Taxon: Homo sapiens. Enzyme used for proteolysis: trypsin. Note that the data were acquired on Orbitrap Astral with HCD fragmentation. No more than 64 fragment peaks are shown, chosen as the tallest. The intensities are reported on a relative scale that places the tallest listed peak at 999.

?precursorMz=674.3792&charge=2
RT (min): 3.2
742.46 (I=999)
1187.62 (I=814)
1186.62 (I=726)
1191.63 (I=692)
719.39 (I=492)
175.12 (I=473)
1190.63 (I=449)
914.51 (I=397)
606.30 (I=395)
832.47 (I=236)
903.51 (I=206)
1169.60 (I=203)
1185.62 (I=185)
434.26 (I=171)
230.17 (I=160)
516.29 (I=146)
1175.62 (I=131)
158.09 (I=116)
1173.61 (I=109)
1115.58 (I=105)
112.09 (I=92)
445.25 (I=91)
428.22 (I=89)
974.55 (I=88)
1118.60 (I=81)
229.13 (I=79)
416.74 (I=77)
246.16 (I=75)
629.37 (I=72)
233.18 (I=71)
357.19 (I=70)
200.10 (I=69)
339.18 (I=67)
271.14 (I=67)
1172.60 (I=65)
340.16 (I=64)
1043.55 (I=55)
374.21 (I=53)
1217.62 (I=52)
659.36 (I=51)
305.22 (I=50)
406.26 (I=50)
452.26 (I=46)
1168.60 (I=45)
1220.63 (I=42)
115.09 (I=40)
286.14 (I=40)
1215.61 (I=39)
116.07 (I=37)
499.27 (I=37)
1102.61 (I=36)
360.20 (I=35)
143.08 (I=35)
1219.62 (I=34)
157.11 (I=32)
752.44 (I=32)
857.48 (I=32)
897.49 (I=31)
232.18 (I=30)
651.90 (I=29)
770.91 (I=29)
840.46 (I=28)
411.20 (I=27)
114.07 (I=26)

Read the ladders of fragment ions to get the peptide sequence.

The 2+ precursor ion, m/z 674.3792, has neutral mass 1346.744 Da.

y ladder (C-terminus first), start = water + proton (19.018):
y1 175.12: +156.10 = R
y2 246.16: +71.04 = A
y3 374.21: +128.05 = Q
y4 445.25: +71.04 = A
y5 516.29: +71.04 = A
y6 629.37: +113.08 = L/I
y7 742.46: +113.09 = L/I
y8 857.48: +115.02 = D
y9 914.51: +57.03 = G
From the final y ion to the full peptide (MH+): 433.24 = E with the terminal +304.21

b ladder (N-terminus first), start = proton (1.007):
b1 434.26: +433.25 = E with the terminal +304.21
b3 606.30: +172.04 = a gap (could be D + G, in either order)
b4 719.39: +113.09 = L/I
b5 832.47: +113.08 = L/I
b6 903.51: +71.04 = A
b7 974.55: +71.04 = A
b8 1102.61: +128.06 = Q
The gap from the last b ion to the whole peptide (MH+, less water) is 227.13, which corresponds to a gap (could be A + R, or L/I + N, or Q + V, in either order)

The spectrum matches (tmtpro)-EGDLIAAQAR, whose calculated mass is 1346.748 Da. Telling L from I takes more than these masses.

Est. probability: 0.99
Fragment matches:
742.46: y7
719.39: b4
175.12: y1
914.51: y9
606.30: b3
832.47: b5
903.51: b6
434.26: b1
516.29: y5
158.09: y1-NH3
112.09: imm(R-NH3)
445.25: y4
428.22: y4-NH3
974.55: b7
229.13: y2-NH3
246.16: y2
629.37: y6
357.19: y3-NH3
200.10: internal AQ
271.14: internal AAQ
374.21: y3
305.22: whole tag
406.26: a1
115.09: internal AA-CO
286.14: internal GDL
1102.61: b8
143.08: internal AA
157.11: y1-H2O
857.48: y8
840.46: y8-NH3